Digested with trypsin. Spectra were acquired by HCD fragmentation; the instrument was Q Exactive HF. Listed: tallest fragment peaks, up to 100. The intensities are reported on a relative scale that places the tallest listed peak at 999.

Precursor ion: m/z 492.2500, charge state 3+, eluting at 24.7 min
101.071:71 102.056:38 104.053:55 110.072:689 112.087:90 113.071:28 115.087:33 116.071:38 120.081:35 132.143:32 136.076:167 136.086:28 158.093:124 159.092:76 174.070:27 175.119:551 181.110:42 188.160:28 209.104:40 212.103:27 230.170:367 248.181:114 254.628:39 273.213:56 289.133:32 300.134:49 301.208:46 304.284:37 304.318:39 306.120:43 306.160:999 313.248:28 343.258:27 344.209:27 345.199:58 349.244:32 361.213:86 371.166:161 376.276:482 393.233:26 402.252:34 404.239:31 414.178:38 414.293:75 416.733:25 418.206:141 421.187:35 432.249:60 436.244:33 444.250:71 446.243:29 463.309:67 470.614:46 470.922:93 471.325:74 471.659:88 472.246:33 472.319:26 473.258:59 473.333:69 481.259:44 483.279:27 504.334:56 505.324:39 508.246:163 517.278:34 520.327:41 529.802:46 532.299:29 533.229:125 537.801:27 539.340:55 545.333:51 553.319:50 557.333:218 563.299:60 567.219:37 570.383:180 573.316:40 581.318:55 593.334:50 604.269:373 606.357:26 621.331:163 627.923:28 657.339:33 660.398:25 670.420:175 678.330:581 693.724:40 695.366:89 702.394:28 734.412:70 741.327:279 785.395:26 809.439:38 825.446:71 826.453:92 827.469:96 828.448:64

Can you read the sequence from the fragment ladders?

For precursor m/z 492.2500 and charge 3+: neutral mass 1473.728 Da.

Start at 19.018 (water plus a proton) and follow the y series from the C-terminus:
y1 175.119: +156.101 = R
y3 418.206: +243.087 = maybe D + Q, or E + N, or G + W; order not shown
y4 533.229: +115.023 = D
y5 604.269: +71.040 = A
y6 741.327: +137.058 = H
From: last y ion; to: whole peptide (MH+); difference: 733.41 = an unread stretch

b ions: N-terminus first, starting mass one proton (1.007):
b1 361.213: +360.206 = M with the terminal +229.16
b2 508.246: +147.033 = M(+15.99)
b3 621.331: +113.085 = L/I
b4 734.412: +113.081 = L/I

Together the steps give [TMT6plex]-MM[Oxidation]LLHAD(243.087 Da)R, with each open stretch written as its mass. Leu and Ile weigh the same, so both are written L.

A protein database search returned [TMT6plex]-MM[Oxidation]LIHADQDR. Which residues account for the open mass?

QD weighs 243.086, for the gap of 243.087.
The peptide's calculated mass is 1473.727 Da.

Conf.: probable
Peak annotations: [(110.072, "imm H"), (175.119, "y1"), (604.269, "y5"), (230.170, "tag ion"), (741.327, "y6"), (557.333, "b3-CH4SO"), (670.420, "b4-CH4SO"), (508.246, "b2"), (621.331, "b3"), (371.166, "y6^2"), (418.206, "y3"), (533.229, "y4"), (158.093, "y1-NH3"), (112.087, "imm R-NH3"), (361.213, "b1"), (101.071, "imm Q"), (444.250, "b2-CH4SO"), (734.412, "b4"), (104.053, "imm M"), (593.334, "a3"), (436.244, "b5^2")]